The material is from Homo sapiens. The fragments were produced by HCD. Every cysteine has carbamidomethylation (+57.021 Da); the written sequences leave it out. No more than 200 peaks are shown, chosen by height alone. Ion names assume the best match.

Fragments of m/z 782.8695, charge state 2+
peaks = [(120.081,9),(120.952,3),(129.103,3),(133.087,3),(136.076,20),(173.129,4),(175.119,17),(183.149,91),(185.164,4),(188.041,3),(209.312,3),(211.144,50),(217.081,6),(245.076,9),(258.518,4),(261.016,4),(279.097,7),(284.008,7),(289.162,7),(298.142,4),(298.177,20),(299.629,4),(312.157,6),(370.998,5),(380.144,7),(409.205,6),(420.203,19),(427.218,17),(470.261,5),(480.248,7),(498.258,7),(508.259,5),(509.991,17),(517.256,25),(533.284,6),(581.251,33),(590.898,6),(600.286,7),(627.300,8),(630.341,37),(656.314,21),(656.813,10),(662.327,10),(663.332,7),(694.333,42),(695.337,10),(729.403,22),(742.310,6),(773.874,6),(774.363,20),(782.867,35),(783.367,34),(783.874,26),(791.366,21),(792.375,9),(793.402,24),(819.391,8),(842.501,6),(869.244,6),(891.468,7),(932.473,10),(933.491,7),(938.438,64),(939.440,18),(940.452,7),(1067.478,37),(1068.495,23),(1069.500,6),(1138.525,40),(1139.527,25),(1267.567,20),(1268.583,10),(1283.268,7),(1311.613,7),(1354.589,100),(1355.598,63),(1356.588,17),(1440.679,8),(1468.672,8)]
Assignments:
| m/z | ion |
|---|---|
| 175.119 | y1+ +R |
| 289.162 | y2+ +N |
| 420.203 | y3+ +M |
| 533.284 | y4+ +I |
| 662.327 | y5+ +E |
| 791.366 | y6+ +E |
| 938.438 | y7+ +F |
| 1067.478 | y8+ +E |
| 1138.525 | y9+ +A |
| 1267.567 | y10+ +E |
| 1354.589 | y11+ +S |
| 211.144 | b2+ +PL |
| 298.177 | b3+ +S |
| 427.218 | b4+ +E |
| 498.258 | b5+ +A |
| 627.300 | b6+ +E |
| 774.363 | b7+ +F |
| 409.205 | b4-H2O+ |
| 480.248 | b5-H2O+ |
| 183.149 | a2+ |
| 470.261 | a5+ |
| 773.874 | parent-H2O++ |
| 782.867 | parent++ |
| 217.081 | int SE |
| 120.081 | immonium F |
| 663.332 | y5+ isotope |
| 783.367 | parent++ isotope |
| 783.874 | parent++ 2nd isotope |
| 792.375 | y6+ isotope |
| 939.440 | y7+ isotope |
| 1139.527 | y9+ isotope |
| 1355.598 | y11+ isotope |
Best match: PLSEAEFEEIMNR, confident
Mods: none
Formula: C67H105N17O24S
Error: +0.3 ppm
Matched intensity: 62%
Protein: Cleavage and polyadenylation specificity factor subunit 6 (CPSF6, Q16630)
Position in protein: 408-420
Taxon: Homo sapiens
Stretches of unproven order: P1-L2